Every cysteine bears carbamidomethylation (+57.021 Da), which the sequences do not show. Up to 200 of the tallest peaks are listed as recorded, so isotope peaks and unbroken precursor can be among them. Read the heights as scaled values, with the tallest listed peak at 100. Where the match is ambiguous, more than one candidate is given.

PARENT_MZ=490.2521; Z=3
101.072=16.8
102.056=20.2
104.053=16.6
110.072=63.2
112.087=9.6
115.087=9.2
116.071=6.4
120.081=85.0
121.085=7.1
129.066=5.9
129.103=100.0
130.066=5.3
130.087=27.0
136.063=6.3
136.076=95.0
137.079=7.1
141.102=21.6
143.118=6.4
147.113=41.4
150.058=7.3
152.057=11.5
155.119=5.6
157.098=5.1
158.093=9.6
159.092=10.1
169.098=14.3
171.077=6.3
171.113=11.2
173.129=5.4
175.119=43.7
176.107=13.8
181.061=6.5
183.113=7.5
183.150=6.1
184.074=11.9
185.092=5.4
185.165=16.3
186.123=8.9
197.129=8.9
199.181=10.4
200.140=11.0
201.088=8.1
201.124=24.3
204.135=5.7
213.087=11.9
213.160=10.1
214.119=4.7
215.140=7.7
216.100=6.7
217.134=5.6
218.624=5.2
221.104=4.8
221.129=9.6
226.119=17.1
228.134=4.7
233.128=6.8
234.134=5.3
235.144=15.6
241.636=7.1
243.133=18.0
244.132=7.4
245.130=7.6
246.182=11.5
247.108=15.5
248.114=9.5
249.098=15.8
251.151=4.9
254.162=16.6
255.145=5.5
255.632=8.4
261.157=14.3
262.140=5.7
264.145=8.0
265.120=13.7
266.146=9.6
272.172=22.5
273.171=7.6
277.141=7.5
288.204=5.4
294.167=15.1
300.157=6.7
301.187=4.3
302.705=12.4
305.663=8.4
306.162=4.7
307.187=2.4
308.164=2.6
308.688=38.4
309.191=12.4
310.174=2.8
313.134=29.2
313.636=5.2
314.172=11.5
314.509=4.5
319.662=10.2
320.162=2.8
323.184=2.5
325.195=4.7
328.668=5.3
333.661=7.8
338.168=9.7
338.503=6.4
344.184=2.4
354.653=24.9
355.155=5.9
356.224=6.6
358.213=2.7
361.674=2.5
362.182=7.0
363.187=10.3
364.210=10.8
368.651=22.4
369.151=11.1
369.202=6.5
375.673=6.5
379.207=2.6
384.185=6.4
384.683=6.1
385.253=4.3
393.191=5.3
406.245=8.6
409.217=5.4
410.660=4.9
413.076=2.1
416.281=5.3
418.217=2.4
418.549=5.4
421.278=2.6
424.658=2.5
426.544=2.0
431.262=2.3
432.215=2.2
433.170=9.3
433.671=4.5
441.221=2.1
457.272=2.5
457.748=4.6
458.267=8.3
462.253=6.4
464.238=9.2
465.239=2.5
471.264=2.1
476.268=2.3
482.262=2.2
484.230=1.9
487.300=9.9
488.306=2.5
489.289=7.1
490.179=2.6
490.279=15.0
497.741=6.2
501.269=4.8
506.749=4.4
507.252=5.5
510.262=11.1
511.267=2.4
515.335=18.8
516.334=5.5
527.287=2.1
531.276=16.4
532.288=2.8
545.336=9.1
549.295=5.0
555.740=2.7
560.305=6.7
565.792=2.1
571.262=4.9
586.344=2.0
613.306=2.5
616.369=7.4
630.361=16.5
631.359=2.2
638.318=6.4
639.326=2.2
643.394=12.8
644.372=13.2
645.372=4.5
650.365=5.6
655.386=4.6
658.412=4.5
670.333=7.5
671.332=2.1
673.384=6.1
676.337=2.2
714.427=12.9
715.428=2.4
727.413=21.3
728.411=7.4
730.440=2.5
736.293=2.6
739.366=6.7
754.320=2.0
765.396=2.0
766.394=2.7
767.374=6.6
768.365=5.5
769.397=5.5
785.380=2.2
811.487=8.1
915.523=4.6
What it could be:
- APRHS[Phospho]LPDVQLR 0.99
Modifications: phosphorylation on S5; Elemental formula: C60H102N21O20P; Monoisotopic mass: 1467.7348 Da; Bonds covered: 8 of 11; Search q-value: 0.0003; Protein: Uncharacterized protein (NCU08509, Q7SC92); Position in protein: 592-603; Precursor neutral mass: 1467.734 Da
Peak assignments: 175.119 = y1 | 288.204 = y2 | 515.335 = y4 | 630.361 = y5 | 727.413 = y6 | 364.210 = y6^2 | 169.098 = b2 | 325.195 = b3 | 462.253 = b4 | 158.093 = y1-NH3 | 650.365 = y11-H3PO4^2 | 307.187 = b3-H2O | 531.276 = b5-H3PO4 | 266.146 = b5-H3PO4^2 | 644.372 = b6-H3PO4 | 141.102 = a2 | 101.072 = Q immonium | 110.072 = H immonium | 112.087 = R-NH3 immonium | 516.334 = y4 iso1 | 631.359 = y5 iso1 | 645.372 = b6-H3PO4 iso1 | 728.411 = y6 iso1

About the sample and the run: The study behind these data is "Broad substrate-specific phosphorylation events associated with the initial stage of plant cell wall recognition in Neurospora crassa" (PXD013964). Derived from Neurospora crassa. The sample: strain: FGSC 2489; genotype: wild type; medium: Vogel's salts, pre-grown on 2% sucrose; treatment: glucomannodextrins; dose: 2 mM; time: 2 minute; extract: IMAC phosphopeptide enrichment. Peptides were generated by digestion with trypsin. Note that the instrument was Q Exactive.